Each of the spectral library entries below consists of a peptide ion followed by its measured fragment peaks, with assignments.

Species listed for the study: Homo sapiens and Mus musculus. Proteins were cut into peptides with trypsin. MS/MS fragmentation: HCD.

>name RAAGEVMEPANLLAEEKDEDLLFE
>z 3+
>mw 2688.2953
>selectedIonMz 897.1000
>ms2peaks
110.071: 11
120.081: 100 <F immonium>
128.082: 4
129.102: 11
136.076: 5
147.113: 6
148.061: 16 <y1>
175.119: 4
199.181: 7
201.087: 4 <int(AE)>
201.124: 5
233.166: 7 <int(LF-CO)>
240.137: 5
261.160: 6 <int(LF)>
283.141: 8 <int(PAN)>
295.129: 73 <y2>
408.218: 4 <y3>
443.263: 6
485.248: 4 <b5>
563.764: 7 <b11^2+>
584.312: 8 <b6>
601.275: 5
620.310: 17 <b12^2+>
714.363: 8
715.360: 14 <b7>
816.384: 5
817.327: 5
843.399: 4
844.396: 54 <b8>
854.381: 4
903.423: 5
930.404: 9
953.952: 4 <b18-H2O^2+>
962.972: 4 <b18^2+>
963.468: 9 <b18^2+ 13C>
1012.481: 10 <b10>
1027.499: 9 <b19^2+>
1043.495: 11
1044.476: 7 <y18-H2O^2+>
1085.013: 51 <b20^2+>
1110.505: 4
1119.535: 5 <y9-H2O>
1126.521: 12 <b11>
1127.542: 10
1128.518: 6
1141.556: 14 <b21^2+>
1156.574: 5
1184.590: 9
1189.082: 5 <b22-H2O^2+>
1198.093: 9 <b22^2+>
1211.601: 4
1239.617: 16 <b12>
1324.698: 7 <a13>
1325.651: 4
1337.592: 4 <y11>
1352.701: 19 <b13>
1423.734: 11 <b14>
1438.699: 7
1551.783: 6
1552.790: 15 <b15>
1553.771: 7
1681.818: 14 <b16>
1682.799: 8
1699.831: 5
$$$$
Match confidence: very likely, 90%